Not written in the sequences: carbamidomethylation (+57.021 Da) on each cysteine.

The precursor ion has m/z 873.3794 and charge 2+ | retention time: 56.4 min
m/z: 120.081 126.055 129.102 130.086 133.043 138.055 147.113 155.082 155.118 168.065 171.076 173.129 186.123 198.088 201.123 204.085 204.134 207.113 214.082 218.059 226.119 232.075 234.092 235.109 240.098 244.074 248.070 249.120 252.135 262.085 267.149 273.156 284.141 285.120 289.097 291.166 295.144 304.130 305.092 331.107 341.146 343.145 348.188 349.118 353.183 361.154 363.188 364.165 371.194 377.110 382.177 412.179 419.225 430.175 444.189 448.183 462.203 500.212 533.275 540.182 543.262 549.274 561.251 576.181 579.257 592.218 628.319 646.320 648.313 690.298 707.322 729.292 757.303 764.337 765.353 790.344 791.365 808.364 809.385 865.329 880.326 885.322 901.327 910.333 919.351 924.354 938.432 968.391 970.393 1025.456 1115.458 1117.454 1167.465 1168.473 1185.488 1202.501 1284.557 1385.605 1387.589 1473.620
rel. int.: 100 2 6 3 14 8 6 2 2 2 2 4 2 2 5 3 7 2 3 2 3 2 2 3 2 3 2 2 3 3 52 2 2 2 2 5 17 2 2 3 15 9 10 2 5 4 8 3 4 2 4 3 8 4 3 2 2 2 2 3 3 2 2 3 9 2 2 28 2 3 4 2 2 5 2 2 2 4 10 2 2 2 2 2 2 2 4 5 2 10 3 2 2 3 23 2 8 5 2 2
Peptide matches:
  LSCTVCSEYPWSEK (prob. 0.99)
Calculated mass: 1744.7437 Da
Intensity explained: 30%
Bonds covered: 10 of 13
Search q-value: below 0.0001
Protein: Ig-like domain-containing protein (LOC127359606, A0A8P4FVP1)
Precursor neutral mass: 1744.744 Da
Interpreted peaks: 147.113 is y1, 363.188 is y3, 646.320 is y5, 809.385 is y6, 938.432 is y7, 1025.456 is y8, 1185.488 is y9, 1284.557 is y10, 1385.605 is y11, 201.123 is b2, 361.154 is b3, 462.203 is b4, 129.102 is y1-18, 130.086 is y1-17, 1168.473 is y9-17, 343.145 is b3-18, 444.189 is b4-18, 543.262 is b5-18, 173.129 is a2, 331.107 is int(SCT-18), 349.118 is int(SCT), 377.110 is int(CSE), 448.183 is int(SCTV), 500.212 is int(PWSE), 133.043 is Imm-C(cam)

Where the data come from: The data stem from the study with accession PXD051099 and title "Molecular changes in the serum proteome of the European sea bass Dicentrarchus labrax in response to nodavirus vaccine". The sample was prepared from Dicentrarchus labrax. The digestion used trypsin. What were the spectra measured on? Orbitrap Exploris 480.